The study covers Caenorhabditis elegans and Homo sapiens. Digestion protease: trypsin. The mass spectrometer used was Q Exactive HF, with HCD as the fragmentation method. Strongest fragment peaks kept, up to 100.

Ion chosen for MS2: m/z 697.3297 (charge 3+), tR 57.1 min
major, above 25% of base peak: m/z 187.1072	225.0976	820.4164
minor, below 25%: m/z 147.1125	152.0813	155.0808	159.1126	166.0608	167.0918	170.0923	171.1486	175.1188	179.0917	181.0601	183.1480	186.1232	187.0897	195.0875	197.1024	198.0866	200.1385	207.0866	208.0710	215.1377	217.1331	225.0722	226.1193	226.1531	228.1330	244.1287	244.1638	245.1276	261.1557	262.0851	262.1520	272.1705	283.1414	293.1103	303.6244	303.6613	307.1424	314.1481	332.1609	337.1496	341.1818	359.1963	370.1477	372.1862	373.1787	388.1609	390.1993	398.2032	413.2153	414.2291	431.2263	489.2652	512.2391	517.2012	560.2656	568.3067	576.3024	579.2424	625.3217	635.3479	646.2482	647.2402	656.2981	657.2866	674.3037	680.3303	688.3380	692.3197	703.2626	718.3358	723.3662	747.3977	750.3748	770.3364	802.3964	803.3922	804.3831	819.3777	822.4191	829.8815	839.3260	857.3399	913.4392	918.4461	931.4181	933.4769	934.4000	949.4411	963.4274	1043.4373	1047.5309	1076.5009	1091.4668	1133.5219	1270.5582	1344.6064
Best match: SHYEEGPGK[Carboxymethyl]NLPFSVENK (prob. 75%); alternatively another sequence or form (prob. 25%)
Annotated peaks: 147.11: y1 | 155.08: GP internal | 159.11: SV-CO internal | 187.09: y3-NH3^2+ | 187.11: SV internal | 197.10: a2 | 200.14: NL-CO internal | 207.09: b2-H2O | 217.13: PF-CO internal | 225.10: b2 | 228.13: NL internal | 244.13: y2-NH3 | 245.13: PF internal | 261.16: y2 | 293.11: YE internal | 314.15: PFS-H2O internal | 332.16: PFS internal | 341.18: PGK[Carboxymethyl] internal | 370.15: b3-H2O | 372.19: y3-H2O | 388.16: b3 | 390.20: y3 | 398.20: GPGK[Carboxymethyl] internal | 431.23: PFSV internal | 489.27: y4 | 517.20: b4 | 560.27: PFSVE internal | 568.31: PGK[Carboxymethyl]NL internal | 576.30: y5 | 579.24: b10^2+ | 646.25: b5 | 703.26: b6 | 723.37: y6 | 802.40: y7-H2O | 803.39: y7-NH3 | 820.42: y7 | 839.33: b8-H2O | 857.34: b8 | 963.43: b17-H2O^2+ | 1043.44: b9 | 1047.53: y9 | 1270.56: b11